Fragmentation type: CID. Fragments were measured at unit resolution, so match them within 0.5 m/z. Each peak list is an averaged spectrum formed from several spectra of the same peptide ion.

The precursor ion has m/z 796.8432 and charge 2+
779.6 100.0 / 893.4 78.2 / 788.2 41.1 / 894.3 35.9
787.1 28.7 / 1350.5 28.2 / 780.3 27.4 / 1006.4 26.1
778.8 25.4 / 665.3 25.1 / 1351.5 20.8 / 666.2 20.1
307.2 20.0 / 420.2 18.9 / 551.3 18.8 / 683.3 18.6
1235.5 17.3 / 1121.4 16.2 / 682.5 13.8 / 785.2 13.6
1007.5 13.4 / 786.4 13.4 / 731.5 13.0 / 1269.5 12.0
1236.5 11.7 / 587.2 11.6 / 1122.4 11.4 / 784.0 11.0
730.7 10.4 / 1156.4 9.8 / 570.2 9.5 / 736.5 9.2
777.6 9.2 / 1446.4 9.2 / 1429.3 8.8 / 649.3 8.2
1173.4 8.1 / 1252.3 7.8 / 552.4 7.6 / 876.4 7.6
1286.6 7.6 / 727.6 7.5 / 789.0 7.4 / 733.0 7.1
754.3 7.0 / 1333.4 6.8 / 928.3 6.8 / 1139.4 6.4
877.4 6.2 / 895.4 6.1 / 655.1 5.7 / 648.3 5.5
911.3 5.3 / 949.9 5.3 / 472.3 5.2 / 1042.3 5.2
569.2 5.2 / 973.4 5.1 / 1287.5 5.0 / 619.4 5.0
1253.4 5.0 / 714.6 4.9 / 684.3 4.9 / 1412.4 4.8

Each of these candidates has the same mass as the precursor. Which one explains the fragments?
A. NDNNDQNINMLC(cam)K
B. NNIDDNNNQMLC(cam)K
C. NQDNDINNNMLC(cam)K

It is C, NQDNDINNNMLC(cam)K.

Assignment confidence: 0.99
Explained peaks:
y(2): 307.2
y(3): 420.2
b(4): 472.3
y(4): 551.3
y(4) M+1: 552.4
b(5)-H2O: 569.2
b(5)-NH3: 570.2
b(5): 587.2
y(5)-NH3: 648.3
y(5): 665.3
b(6)-NH3: 683.3
b(6)-NH3 M+1: 684.3
precursor-H2O^2: 788.2
y(7)-NH3: 876.4
y(7): 893.4
y(7) M+1: 894.3
b(8)-NH3: 911.3
b(8): 928.3
y(8): 1006.4
y(8) M+1: 1007.5
b(9): 1042.3
y(9): 1121.4
y(9) M+1: 1122.4
b(10)-NH3: 1156.4
b(10): 1173.4
y(10): 1235.5
y(10) M+1: 1236.5
b(11)-NH3: 1269.5
b(11): 1286.6
b(11) M+1: 1287.5
y(11)-NH3: 1333.4
y(11): 1350.5
y(11) M+1: 1351.5
b(12): 1446.4